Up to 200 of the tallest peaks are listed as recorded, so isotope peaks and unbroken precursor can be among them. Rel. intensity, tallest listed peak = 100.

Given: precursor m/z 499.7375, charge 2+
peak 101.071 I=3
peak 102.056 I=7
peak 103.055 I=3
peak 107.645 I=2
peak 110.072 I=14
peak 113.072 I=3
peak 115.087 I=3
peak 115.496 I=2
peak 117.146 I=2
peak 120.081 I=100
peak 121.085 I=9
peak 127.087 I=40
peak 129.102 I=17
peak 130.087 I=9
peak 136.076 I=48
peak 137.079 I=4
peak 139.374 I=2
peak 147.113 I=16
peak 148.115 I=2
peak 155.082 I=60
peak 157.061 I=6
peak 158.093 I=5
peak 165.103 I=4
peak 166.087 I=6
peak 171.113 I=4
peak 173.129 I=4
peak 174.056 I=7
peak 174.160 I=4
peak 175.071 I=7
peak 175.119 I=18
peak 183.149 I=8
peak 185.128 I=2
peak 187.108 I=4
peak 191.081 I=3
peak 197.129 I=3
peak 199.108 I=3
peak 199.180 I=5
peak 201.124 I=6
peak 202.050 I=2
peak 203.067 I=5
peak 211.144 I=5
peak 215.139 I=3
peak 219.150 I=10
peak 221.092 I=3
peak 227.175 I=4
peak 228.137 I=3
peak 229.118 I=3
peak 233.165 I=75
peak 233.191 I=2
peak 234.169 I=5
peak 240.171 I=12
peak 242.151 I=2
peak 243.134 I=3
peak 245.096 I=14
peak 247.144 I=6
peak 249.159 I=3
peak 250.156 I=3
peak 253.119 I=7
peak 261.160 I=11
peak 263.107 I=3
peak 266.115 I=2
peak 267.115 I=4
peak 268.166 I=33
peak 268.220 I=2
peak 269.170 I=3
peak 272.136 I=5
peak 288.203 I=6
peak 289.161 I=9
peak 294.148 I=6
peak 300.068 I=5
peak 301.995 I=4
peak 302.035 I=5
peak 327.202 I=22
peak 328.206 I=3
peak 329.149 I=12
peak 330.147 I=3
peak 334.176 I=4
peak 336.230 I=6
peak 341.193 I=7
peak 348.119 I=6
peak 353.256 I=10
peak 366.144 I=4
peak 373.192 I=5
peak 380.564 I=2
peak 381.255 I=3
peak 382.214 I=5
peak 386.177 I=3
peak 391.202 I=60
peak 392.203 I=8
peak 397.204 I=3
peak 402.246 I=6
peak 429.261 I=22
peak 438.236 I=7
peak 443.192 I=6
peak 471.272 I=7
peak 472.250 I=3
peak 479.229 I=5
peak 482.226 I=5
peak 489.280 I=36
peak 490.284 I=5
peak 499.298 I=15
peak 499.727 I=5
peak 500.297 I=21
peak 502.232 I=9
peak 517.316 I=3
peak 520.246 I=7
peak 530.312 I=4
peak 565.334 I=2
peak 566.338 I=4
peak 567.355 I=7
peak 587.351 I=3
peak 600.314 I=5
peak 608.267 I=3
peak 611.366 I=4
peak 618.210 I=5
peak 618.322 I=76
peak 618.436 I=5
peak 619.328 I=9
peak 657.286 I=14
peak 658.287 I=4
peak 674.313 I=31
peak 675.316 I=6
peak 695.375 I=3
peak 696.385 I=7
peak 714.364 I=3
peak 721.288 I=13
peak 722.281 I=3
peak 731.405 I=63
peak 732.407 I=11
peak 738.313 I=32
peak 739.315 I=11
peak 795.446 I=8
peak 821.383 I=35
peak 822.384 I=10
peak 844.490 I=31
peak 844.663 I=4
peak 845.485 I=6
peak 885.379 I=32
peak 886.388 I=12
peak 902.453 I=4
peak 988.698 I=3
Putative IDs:
#1 LFW(diox)EPM(ox)K, high
Modified residues: dioxidation on W3 and oxidation on M6
Calculated monoisotopic mass: 997.4579 Da
Precursor error: +2.5 ppm
Matched intensity: 37%
Observed mass: 997.460 Da
Order not fixed by the main ion series: none
Explained peaks: 147.113 = y1 | 294.148 = y2 | 391.202 = y3 | 520.246 = y4 | 738.313 = y5 | 885.379 = y6 | 443.192 = y6++ | 261.160 = b2 | 479.229 = b3 | 608.267 = b4 | 129.102 = y1-H2O | 130.087 = y1-NH3 | 327.202 = y3-CH4SO | 373.192 = y3-H2O | 502.232 = y4-H2O | 674.313 = y5-CH4SO | 721.288 = y5-NH3 | 821.383 = y6-CH4SO | 233.165 = a2 | 102.056 = Imm-E | 120.081 = Imm-F | 121.085 = Imm-F isotope | 148.115 = y1 isotope | 234.169 = a2 isotope | 328.206 = y3-CH4SO isotope | 392.203 = y3 isotope | 675.316 = y5-CH4SO isotope | 739.315 = y5 isotope | 822.384 = y6-CH4SO isotope | 886.388 = y6 isotope

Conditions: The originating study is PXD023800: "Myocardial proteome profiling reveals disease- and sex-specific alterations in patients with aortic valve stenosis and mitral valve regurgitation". This sample is of Homo sapiens origin. Conditions of this sample: run type: pooled QC; method: Q Exactive HF-X, label-free data-dependent acquisition, unfractionated. Protease: trypsin. The experiment used HCD for fragmentation.